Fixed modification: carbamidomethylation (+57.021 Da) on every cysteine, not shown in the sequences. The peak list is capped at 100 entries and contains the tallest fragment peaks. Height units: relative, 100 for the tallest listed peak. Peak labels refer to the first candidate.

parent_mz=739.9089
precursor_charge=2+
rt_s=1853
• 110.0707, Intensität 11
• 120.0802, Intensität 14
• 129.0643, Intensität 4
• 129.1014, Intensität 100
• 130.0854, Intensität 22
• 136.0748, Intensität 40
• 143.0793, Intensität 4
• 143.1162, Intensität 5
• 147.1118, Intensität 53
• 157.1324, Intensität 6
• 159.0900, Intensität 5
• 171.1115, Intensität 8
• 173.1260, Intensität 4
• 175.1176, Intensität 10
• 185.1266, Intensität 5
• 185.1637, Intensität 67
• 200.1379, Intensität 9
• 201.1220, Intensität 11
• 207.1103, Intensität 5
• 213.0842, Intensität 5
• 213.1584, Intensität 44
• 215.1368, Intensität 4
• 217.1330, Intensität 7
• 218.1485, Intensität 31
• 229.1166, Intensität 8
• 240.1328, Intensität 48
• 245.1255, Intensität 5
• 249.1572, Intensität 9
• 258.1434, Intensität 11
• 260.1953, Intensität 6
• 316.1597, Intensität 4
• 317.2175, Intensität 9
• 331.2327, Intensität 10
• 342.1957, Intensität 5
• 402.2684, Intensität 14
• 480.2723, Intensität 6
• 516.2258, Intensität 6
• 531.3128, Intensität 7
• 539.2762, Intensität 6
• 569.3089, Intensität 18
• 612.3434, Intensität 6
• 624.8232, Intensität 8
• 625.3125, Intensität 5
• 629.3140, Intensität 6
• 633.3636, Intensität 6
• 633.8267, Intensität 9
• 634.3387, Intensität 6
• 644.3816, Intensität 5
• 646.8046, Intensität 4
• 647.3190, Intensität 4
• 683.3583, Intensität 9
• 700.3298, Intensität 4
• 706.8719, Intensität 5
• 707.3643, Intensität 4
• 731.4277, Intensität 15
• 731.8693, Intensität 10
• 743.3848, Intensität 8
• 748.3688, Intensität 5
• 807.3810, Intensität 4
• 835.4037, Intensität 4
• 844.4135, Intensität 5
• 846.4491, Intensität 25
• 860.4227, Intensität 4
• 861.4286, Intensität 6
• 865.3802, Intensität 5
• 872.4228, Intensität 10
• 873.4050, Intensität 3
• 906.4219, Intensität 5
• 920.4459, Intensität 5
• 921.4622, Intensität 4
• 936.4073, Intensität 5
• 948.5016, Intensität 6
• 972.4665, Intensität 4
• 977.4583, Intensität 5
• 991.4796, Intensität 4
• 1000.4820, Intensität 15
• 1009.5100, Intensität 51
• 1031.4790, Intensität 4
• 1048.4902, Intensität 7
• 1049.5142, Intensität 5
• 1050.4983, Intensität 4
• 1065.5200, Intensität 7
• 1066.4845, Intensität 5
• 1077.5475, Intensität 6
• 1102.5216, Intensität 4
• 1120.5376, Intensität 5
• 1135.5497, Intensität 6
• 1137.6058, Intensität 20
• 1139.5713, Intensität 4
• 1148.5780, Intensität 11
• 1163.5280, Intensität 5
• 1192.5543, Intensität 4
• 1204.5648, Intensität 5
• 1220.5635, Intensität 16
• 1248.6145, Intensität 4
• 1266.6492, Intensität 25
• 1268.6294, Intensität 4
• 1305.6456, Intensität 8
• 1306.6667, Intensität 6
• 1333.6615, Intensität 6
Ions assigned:
- y1-H2O, 129.1014
- y1-NH3, 130.0854
- imm Y, 136.0748
- y1, 147.1118
- int AL-CO, 157.1324
- int AL, 185.1266
- a2, 185.1637
- y2-H2O, 200.1379
- y2-NH3, 201.1220
- b2, 213.1584
- y2, 218.1485
- int VE, 229.1166
- int EK-H2O, 240.1328
- int EK, 258.1434
- y3, 331.2327
- b3, 342.1957
- y4, 402.2684
- y5, 531.3128
- b9++, 539.2762
- y10++, 569.3089
- y11-H2O++, 624.8232
- y11-NH3++, 625.3125
- b5, 633.3636
- y11++, 633.8267
- y6, 644.3816
- y12++, 683.3583
- y7, 731.4277
- b7, 835.4037
- y8, 846.4491
- b8, 948.5016
- y9, 1009.5100
- b9, 1077.5475
- y10, 1137.6058
- b10, 1148.5780
- y11, 1266.6492
Peptide call: IVEKYDSLEALAK (0.99)
Molecular formula: C67H111N15O22
Precursor mass error: +0.3 ppm
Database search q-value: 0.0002
Neutral mass: 1477.803 Da
Stretches of unproven order: none

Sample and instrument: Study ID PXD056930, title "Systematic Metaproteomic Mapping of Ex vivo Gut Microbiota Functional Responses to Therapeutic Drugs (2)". Enzyme: trypsin. Mass spectrometer: Orbitrap Exploris 480. Fragmentation method: HCD.